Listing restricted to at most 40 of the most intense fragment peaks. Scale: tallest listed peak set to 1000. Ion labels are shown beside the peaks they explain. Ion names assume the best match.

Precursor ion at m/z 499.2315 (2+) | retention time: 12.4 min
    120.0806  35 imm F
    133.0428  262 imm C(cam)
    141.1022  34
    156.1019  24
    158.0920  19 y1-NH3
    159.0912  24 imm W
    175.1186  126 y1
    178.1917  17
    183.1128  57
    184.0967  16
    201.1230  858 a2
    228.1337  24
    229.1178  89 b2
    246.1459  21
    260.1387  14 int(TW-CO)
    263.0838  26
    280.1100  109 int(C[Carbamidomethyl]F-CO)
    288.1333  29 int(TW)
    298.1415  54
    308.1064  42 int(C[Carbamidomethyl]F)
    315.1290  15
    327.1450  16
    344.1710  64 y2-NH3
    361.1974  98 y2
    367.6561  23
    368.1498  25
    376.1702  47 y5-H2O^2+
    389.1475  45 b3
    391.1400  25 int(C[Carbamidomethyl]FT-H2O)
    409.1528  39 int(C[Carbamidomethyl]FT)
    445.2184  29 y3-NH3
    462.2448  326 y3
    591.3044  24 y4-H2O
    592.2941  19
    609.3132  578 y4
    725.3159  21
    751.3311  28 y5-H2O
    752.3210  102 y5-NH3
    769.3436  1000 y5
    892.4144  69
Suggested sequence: DLC[Carbamidomethyl]FTWR - 99%
Molecular formula: C45H64N12O12S
Error: -0.3 ppm
Backbone bonds with an ion: 5 of 6
Measured neutral mass: 996.448 Da

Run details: Recorded for this sample: material: cells. Protein cleavage by trypsin. Instrument used: Orbitrap Fusion Lumos.